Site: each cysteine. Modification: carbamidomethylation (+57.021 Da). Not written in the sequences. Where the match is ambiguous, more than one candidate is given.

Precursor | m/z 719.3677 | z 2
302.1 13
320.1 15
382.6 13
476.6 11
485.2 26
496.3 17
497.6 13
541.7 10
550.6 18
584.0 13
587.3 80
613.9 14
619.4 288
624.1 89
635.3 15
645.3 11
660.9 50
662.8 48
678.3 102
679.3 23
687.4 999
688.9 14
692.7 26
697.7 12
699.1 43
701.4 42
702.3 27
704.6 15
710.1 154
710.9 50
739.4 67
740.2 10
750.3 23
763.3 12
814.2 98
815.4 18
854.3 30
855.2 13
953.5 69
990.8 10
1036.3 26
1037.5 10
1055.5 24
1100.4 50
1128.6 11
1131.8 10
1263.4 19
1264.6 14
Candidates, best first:
- LSHM(ox)VDDKLHAR: 0.99
Elemental formula: C60H100N20O19S
Theoretical neutral mass: 1436.7194 Da
Precursor mass error: +1.0 ppm
Intensity explained: 36%
Bonds covered: 8 of 11
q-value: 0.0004
Protein match: DNA-directed RNA polymerase subunit beta (rpoB, A0A2T5IJE2)
Protein's organism: Trichococcus patagoniensis
Measured neutral mass: 1436.721 Da
Order not fixed by the main ion series: K8-L9, H10-R12
Interpreted peaks:
302.1 13 unassigned
320.1 15 unassigned
382.6 13 unassigned
476.6 11 unassigned
485.2 26 b4+
496.3 17 unassigned
497.6 13 unassigned
541.7 10 unassigned
550.6 18 unassigned
584.0 13 unassigned
587.3 80 unassigned
613.9 14 unassigned
619.4 288 y10++
624.1 89 y5+
635.3 15 unassigned
645.3 11 unassigned
660.9 50 unassigned
662.8 48 y11++
678.3 102 unassigned
679.3 23 unassigned
687.4 999 unassigned
688.9 14 unassigned
692.7 26 unassigned
697.7 12 unassigned
699.1 43 b6+
701.4 42 unassigned
702.3 27 unassigned
704.6 15 unassigned
710.1 154 prec-H2O++
710.9 50 unassigned
739.4 67 y6+
740.2 10 unassigned
750.3 23 unassigned
763.3 12 unassigned
814.2 98 b7+
815.4 18 unassigned
854.3 30 y7+
855.2 13 y7+ M+1
953.5 69 y8+
990.8 10 unassigned
1036.3 26 unassigned
1037.5 10 unassigned
1055.5 24 b9+
1100.4 50 y9+
1128.6 11 unassigned
1131.8 10 unassigned
1263.4 19 unassigned
1264.6 14 unassigned

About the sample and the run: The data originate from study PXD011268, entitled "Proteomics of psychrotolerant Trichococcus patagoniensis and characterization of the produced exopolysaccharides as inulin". The sample was taken from Trichococcus patagoniensis. Conditions of this sample: strain: DSM 18806T; material: cells; treatment: growth at 30 °C; extract: French press lysate, in-gel tryptic digest; fraction: gel slice a. Enzymatic digestion was performed using trypsin. Instrument = LTQ Orbitrap; fragmentation = CID. The fragment scans are low resolution (about ±0.5 m/z).